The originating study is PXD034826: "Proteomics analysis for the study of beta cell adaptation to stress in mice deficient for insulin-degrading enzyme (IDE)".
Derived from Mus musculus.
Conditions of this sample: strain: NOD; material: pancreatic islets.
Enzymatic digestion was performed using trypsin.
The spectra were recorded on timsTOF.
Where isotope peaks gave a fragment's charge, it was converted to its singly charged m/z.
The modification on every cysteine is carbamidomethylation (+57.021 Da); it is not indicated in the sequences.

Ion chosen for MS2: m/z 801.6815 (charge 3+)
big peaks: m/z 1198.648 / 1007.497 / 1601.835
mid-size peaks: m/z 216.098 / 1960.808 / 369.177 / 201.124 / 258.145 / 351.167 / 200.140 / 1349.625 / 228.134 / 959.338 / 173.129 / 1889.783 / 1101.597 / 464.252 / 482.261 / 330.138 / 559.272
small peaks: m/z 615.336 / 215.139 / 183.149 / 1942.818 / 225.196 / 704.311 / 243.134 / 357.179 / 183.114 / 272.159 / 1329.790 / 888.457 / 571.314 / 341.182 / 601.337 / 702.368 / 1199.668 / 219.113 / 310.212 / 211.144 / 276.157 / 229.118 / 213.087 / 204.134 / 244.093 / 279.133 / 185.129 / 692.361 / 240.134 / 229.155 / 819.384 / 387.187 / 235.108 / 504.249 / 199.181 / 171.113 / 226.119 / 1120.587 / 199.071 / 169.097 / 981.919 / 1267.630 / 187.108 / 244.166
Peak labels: 199.071 = b2-NH3, 216.098 = b2, 244.093 = GGE internal, 258.145 = y2-H2O, 276.157 = y2, 330.138 = b3, 387.187 = y3-H2O, 615.336 = y5, 702.368 = y6, 888.457 = y7, 959.338 = b8, 1889.783 = y16, 1942.818 = y17-H2O, 1960.808 = y17
Possible peptides:
#1 TNNIAYEDVVGGEDWSPIEEK, carrying a calcium ion in place of two protons (+37.947 Da) at an undetermined site (confidence 0.40)